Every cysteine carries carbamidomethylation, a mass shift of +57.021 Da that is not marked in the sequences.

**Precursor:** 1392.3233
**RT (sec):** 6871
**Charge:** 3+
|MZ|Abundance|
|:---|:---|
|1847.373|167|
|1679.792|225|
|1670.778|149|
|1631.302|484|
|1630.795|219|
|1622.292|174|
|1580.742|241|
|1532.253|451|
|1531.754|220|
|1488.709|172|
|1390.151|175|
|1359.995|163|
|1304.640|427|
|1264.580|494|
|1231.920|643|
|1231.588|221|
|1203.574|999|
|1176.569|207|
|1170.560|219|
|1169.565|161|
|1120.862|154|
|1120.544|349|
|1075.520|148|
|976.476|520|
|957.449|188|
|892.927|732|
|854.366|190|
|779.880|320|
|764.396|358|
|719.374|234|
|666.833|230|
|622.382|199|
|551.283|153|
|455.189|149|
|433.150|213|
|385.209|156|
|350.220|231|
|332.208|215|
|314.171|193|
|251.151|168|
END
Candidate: LAEAPS[+79.9663]PAPTPSPTPVEDLGPQTSTSPGRLS[+79.9663]PDFAEELR
Confidence: 50%
Lower-ranked matches: LAEAPS[+79.9663]PAPTPSPTPVEDLGPQTSTS[+79.9663]PGRLSPDFAEELR, 25%; LAEAPS[+79.9663]PAPTPSPTPVEDLGPQTS[+79.9663]TSPGRLSPDFAEELR, 5%
Ions assigned for the leading candidate: 764.396: y6+; 976.476: y8+; 1169.565: y21++; 1488.709: y27++; 1580.742: y29++; 1631.302: y30++; 1679.792: y31++; 1847.373: y34++; 314.171: b3+; 385.209: b4+; 1075.520: y19-H2O++; 1531.754: y29-H3PO4++; 1622.292: y30-H2O++; 1630.795: y31-H3PO4++; 1670.778: y31-H2O++; 551.283: b6-H3PO4+; 719.374: b8-H3PO4+; 433.150: internal APS[+79.9663]P; 1532.253: y29-H3PO4++ M+1

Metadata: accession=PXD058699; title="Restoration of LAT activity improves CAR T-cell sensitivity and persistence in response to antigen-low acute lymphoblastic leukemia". Origin (species): Homo sapiens. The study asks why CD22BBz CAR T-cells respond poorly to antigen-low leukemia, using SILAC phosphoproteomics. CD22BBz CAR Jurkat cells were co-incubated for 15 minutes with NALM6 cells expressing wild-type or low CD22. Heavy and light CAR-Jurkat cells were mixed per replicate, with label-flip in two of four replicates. Sample conditions: strain: Jurkat (CD22BBz CAR clone) co-incubated with NALM6; material: cells; time: 15 min co-incubation; extract: phosphopeptides (TiO2 and Fe-NTA enrichment); fraction: high pH fraction 11. Digestion protease: trypsin. Data were collected with HCD fragmentation on Q Exactive HF-X.